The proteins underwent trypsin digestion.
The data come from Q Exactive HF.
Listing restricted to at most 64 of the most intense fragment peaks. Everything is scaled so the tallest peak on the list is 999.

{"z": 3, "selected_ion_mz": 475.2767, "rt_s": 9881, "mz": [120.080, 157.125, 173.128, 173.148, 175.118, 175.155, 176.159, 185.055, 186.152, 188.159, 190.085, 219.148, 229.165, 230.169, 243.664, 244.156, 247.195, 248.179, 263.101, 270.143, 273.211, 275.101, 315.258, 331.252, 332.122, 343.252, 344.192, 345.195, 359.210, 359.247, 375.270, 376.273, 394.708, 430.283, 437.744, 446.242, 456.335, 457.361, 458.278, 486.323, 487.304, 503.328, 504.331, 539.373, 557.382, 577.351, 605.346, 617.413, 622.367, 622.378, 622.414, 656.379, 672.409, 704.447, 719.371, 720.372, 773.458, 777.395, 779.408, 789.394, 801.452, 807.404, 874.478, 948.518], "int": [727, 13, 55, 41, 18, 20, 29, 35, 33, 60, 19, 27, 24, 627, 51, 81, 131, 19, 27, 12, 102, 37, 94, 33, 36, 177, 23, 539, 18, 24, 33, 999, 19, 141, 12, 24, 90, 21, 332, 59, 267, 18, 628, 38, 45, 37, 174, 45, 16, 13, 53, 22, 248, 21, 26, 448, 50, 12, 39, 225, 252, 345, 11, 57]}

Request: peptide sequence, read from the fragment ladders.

The neutral mass calculated from the precursor m/z 475.2767 and charge 3+ is 1422.808 Da.

Starting from water plus a proton (19.018), the y series reads from the C-terminus:
y1 376.273: +357.255 = K(+229.16)
y2 504.331: +128.058 = Q
y3 617.413: +113.082 = L/I
y4 704.447: +87.034 = S
Step from the final y ion to the whole peptide (MH+): 719.37 = an unresolved gap

Stepping through the b ions from the N-terminus, beginning from a proton (1.007):
b1 345.195: +344.188 = D with the terminal +229.16
b2 458.278: +113.083 = L/I
b3 605.346: +147.068 = F
b4 720.372: +115.026 = D
b5 807.404: +87.032 = S
What remains between the final b ion and the whole peptide (MH+, less water)? 598.40 = an unresolved gap

Peptide matched to the spectrum: [TMT6plex]-DIFDSLQK[TMT6plex], computed mass 1422.812 Da. Caveat: nothing in these steps tells L from I.

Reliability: 99%
Annotated peaks: [(376.273, "y1 +K[TMT6plex]"), (504.331, "y2 +Q"), (617.413, "y3 +L"), (704.447, "y4 +S"), (345.195, "b1 +[TMT6plex]-D"), (458.278, "b2 +I"), (605.346, "b3 +F"), (720.372, "b4 +D"), (807.404, "b5 +S"), (359.247, "y1-NH3"), (486.323, "y2-H2O"), (487.304, "y2-NH3"), (244.156, "y2-NH3++"), (789.394, "b5-H2O"), (430.283, "a2"), (577.351, "a3"), (779.408, "a5"), (263.101, "internal FD"), (120.080, "immonium F"), (230.169, "whole tag")]